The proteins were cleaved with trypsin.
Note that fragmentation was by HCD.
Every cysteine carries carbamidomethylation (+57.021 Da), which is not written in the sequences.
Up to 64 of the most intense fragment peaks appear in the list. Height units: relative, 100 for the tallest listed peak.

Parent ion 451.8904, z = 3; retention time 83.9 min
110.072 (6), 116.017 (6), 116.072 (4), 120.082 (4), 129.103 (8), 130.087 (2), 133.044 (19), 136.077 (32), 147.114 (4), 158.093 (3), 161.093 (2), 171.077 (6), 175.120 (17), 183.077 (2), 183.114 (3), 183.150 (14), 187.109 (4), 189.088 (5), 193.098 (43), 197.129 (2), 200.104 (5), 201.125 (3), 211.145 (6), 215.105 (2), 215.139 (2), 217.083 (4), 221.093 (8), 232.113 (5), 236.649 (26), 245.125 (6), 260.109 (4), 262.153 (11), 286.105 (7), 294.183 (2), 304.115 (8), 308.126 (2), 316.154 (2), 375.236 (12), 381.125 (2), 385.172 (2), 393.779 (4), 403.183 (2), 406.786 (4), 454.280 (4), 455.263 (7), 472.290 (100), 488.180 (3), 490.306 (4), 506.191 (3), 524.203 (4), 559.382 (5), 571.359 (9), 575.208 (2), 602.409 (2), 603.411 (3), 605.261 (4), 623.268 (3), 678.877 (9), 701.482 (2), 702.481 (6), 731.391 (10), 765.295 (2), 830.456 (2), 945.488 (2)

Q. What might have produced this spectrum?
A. GYSTDVCVPISR
Posterior probability: 99%
Next best: n/a

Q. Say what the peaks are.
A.
175.120	y1
262.153	y2
375.236	y3
472.290	y4
236.649	y4^2
571.359	y5
731.391	y6
830.456	y7
945.488	y8
221.093	b2
308.126	b3
524.203	b5
623.268	b6
158.093	y1-NH3
245.125	y2-NH3
454.280	y4-H2O
455.263	y4-NH3
506.191	b5-H2O
605.261	b6-H2O
765.295	b7-H2O
193.098	a2
161.093	ST-CO internal
171.077	ST-H2O internal
183.114	IS-H2O internal
183.150	PI-CO internal
187.109	DV-CO internal
189.088	ST internal
197.129	VP internal
201.125	IS internal
211.145	PI internal
215.105	DV internal
217.083	TD internal
232.113	VC-CO internal
260.109	VC internal
286.105	STD-H2O internal
304.115	STD internal
316.154	TDV internal
403.183	STDV internal
133.044	Imm-C(cam)
136.077	Imm-Y